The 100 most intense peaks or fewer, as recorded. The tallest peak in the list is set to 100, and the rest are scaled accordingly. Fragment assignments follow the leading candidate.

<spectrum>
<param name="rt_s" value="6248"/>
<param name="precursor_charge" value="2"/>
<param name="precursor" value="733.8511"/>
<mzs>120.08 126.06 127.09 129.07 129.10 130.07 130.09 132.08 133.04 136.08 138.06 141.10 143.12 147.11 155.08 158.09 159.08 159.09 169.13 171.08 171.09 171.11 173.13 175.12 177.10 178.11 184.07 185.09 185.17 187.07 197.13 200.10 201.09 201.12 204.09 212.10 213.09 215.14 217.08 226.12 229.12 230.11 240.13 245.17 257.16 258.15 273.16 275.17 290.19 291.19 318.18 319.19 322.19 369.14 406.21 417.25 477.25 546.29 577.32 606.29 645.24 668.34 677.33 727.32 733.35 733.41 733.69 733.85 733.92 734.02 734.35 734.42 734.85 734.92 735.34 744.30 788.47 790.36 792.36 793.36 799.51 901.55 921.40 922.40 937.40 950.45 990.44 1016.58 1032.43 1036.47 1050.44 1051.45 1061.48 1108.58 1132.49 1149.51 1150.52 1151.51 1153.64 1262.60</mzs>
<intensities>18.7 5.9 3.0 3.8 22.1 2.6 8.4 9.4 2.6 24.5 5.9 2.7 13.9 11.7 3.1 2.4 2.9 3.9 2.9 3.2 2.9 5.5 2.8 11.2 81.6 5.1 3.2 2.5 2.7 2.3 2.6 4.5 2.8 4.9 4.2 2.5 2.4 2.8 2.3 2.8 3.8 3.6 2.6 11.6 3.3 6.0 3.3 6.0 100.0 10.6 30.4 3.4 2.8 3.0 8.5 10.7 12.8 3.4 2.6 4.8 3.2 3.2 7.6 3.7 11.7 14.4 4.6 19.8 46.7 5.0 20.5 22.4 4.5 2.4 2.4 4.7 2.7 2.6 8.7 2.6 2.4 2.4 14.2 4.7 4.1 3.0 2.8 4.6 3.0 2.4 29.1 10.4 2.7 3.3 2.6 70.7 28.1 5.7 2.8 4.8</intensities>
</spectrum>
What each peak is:
147.11  y1 +K
275.17  y2 +Q
406.21  y3 +M
477.25  y4 +A
606.29  y5 +E
677.33  y6 +A
792.36  y7 +D
921.40  y8 +E
1050.44  y9 +E
1149.51  y10 +V
1262.60  y11 +I
318.18  b2 +(+57.02)-FI
417.25  b3 +V
546.29  b4 +E
790.36  b6 +ED
990.44  b8 +AE
1061.48  b9 +A
129.10  y1-H2O
130.09  y1-NH3
257.16  y2-H2O
258.15  y2-NH3
1032.43  y9-H2O
1132.49  y10-NH3
177.10  a1
290.19  a2
733.85  precursor++
159.08  int(DA-CO)
187.07  int(DA)
201.09  int(AE)
201.12  int(VE-CO)
229.12  int(VE)
120.08  immonium F
178.11  a1 M+1
291.19  a2 M+1
319.19  b2 M+1
734.35  precursor++ M+1
734.85  precursor++ M+2
793.36  y7 M+1
922.40  y8 M+1
1051.45  y9 M+1
1150.52  y10 M+1
1151.51  y10 M+2
Top hit: (+57.02)-FIVEEDAEAMQK (moderate)
Measured neutral mass: 1465.688 Da

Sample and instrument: The sample under study is from Bombyx mori. Sample conditions: extract: HILIC glycopeptide enrichment, trypsin in-solution digest. The digest was prepared with trypsin. Instrument used: Q Exactive HF. Fragmentation used: HCD.